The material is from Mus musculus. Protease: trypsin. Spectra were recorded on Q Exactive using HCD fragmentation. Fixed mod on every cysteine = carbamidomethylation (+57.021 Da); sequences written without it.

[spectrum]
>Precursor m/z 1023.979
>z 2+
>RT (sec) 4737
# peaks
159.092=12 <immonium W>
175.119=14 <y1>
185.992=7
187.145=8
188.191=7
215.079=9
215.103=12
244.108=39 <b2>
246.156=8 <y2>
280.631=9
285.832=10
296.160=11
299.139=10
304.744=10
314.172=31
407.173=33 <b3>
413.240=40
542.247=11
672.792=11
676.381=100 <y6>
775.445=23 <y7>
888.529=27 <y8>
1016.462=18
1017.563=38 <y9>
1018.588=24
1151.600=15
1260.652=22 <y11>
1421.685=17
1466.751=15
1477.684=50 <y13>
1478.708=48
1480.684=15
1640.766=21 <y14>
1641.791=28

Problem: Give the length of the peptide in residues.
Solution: Length: 17 residues.

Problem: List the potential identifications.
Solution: WGYYGCNEELVGPLYAR
Conf.: very strong, 99%
Other contenders: none